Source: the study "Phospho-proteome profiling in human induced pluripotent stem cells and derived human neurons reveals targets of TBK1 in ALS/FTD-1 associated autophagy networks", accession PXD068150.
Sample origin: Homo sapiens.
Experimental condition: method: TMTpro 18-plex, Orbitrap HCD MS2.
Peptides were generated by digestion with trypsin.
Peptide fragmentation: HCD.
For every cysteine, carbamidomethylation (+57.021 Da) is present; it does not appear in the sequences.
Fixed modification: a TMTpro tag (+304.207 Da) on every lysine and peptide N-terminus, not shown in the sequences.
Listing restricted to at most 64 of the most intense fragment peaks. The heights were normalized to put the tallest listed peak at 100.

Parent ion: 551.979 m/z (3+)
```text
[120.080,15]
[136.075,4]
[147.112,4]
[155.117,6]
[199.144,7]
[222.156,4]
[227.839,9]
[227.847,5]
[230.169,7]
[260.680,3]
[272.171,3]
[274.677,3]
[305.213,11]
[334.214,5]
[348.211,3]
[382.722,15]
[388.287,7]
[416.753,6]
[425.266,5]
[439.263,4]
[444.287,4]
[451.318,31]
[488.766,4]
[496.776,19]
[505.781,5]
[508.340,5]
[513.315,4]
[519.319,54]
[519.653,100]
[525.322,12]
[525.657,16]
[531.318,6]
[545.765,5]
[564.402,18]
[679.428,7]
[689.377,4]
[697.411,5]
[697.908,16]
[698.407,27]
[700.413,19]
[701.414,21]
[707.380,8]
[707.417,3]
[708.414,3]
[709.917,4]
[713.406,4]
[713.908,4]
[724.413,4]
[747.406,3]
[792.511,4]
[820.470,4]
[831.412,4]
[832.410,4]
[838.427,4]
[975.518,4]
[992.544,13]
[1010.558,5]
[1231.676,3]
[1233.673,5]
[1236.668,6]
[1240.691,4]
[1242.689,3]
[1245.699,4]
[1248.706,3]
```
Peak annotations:
Imm-F: 120.080
b2++: 274.677
whole tag: 305.213
b3++: 348.211
b4-H3PO4++: 382.722
b5-H3PO4++: 439.263
y1+: 451.318
b6-H3PO4++: 496.776
p-H3PO4+++: 519.319
p-H3PO4+++ M+1: 519.653
b2-NH3+: 531.318
b6++: 545.765
y2+: 564.402
y3+: 679.428
y4+: 792.511
b6-H3PO4+: 992.544
Possible peptides: {"RSFS[+79.9663]LDIK": "firm, 99%"}
Elemental formula: C59[13C]14H123N14[15N]4O22P | Backbone bonds with an ion: 6 of 7